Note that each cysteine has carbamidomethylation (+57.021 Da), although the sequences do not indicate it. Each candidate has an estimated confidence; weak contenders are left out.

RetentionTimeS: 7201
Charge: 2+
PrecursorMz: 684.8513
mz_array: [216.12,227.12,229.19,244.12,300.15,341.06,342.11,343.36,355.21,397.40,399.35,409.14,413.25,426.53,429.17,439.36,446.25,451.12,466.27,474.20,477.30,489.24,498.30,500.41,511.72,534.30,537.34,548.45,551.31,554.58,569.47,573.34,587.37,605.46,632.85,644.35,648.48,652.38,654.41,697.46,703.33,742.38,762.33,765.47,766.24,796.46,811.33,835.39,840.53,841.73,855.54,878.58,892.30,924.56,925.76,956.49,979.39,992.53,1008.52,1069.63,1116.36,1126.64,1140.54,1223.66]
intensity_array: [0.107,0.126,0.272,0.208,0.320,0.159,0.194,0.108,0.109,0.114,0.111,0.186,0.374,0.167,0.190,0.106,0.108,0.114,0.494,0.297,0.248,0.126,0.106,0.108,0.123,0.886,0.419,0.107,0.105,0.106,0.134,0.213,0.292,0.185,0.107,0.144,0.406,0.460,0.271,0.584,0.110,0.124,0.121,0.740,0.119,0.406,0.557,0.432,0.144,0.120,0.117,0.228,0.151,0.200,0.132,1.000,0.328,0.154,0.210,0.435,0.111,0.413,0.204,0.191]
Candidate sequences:
  DLALCVYGSSGVK | 99%
Monoisotopic mass: 1367.6755 Da
Intensity explained: 39%
Bond coverage: 8 of 12
Annotated peaks:
- b(2), 229.19
- b(3), 300.15
- b(4), 413.25
- y(5), 477.30
- y(6), 534.30
- b(5), 573.34
- a(6), 644.35
- b(6)-H2O, 654.41
- y(7), 697.46
- y(8), 796.46
- b(7), 835.39
- y(9), 956.49
- b(9), 979.39
- y(10), 1069.63
- y(11), 1140.54

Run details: Sampled organism(s): Leishmania donovani. Recorded for this sample: strain: HU3; material: promastigote cells; time: mid-logarithmic growth phase; medium: RPMI with 10% fetal bovine serum and hemin. Digestion was done with trypsin. Instrument for these spectra: LTQ Orbitrap Velos. MS2 resolution: low (0.5 m/z tolerance).